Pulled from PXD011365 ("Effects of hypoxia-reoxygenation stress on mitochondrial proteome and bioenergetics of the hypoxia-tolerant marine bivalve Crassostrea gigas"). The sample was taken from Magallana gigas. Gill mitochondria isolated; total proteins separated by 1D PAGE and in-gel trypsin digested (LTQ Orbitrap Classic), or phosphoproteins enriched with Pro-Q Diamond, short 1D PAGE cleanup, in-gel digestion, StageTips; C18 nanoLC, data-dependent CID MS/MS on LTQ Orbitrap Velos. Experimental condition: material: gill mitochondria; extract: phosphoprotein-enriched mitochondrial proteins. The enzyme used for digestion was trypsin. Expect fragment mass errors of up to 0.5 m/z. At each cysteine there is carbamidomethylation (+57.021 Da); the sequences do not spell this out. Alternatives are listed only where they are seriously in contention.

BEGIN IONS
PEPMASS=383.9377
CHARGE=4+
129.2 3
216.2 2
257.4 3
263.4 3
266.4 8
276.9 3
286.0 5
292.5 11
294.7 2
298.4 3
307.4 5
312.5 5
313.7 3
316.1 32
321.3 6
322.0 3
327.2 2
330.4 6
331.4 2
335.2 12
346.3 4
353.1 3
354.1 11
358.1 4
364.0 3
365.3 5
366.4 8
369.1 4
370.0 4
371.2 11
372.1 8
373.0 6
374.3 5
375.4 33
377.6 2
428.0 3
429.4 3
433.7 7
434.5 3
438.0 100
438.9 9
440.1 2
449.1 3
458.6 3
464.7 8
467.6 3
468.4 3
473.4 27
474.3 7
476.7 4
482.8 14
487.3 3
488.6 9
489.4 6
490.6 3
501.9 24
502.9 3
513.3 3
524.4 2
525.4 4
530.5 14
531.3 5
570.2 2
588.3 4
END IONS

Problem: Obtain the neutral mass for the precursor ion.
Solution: Taking the proton mass 1.00728 off the m/z and then multiplying by 4 gives 1531.722 Da.

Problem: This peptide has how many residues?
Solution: 14 residues long.

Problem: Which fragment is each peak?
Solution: y(7)(2+) = 438.0; y(8)(3+) or y(5)(2+) = 316.1; y(8)(2+) = 473.4; y(9)(2+) or b(10)(2+) = 501.9; y(13)(3+) = 482.8; y(10)(2+) = 530.5; y(9)(3+) = 335.2; y(10)(3+) = 354.1; y(7)(3+) = 292.5; b(6) = 588.3; b(2) = 216.2

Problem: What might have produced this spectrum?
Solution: {"SKEEGGADEVAERR": "almost certain"}

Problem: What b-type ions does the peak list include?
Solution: b2 and b6.

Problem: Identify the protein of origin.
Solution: Villin-1 (CGI_10025594, K1RGK4), residues 237 to 250; it is shared, with other genes numbering 1.